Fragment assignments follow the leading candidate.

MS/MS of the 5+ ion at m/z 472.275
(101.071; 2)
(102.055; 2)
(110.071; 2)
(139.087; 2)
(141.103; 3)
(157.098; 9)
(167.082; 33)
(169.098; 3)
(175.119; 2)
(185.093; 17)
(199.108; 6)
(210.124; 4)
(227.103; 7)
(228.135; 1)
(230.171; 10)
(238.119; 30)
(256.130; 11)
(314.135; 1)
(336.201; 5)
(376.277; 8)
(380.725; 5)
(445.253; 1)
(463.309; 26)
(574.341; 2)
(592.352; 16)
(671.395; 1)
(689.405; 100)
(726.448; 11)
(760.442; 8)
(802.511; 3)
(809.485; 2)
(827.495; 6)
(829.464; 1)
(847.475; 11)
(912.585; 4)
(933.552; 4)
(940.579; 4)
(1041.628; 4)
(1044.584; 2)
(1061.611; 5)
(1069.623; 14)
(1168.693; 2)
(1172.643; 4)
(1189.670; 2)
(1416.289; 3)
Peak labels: Imm-Q (101.071); Imm-E (102.055); y_1+ (175.119); intact tag (230.171); y_4+ (445.253); b_4+ (726.448); y_5+ (802.511); b_5-H2O+ (809.485); b_5+ (827.495); a_6+ (912.585); y_6+ (933.552); b_6+ (940.579); a_7+ (1041.628); y_7-NH3+ (1044.584); y_7+ (1061.611); b_7+ (1069.623); b_8+ (1168.693); y_8-NH3+ (1172.643); y_8+ (1189.670)
Plausible peptides:
* RK[TMT6plex]PDTIEVQQMK[TMT6plex]AQAR (confidence 99%)
Measured neutral mass: 2356.339 Da

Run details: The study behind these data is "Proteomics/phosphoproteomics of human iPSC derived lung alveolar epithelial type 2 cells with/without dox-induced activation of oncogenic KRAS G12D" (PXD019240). This sample is of Homo sapiens origin. Recorded for this sample: strain: iPSC line with NKX2-1 GFP and SFTPC tdTomato reporters; material: iPSC-derived alveolar epithelial type 2 cells; genotype: doxycycline-inducible KRAS G12D in AAVS1; extract: whole proteome; tmt mix: doxycycline vs vehicle. Enzyme: trypsin. Instrument used: Q Exactive HF-X. The software merged each recognised isotope cluster into one peak at charge 1.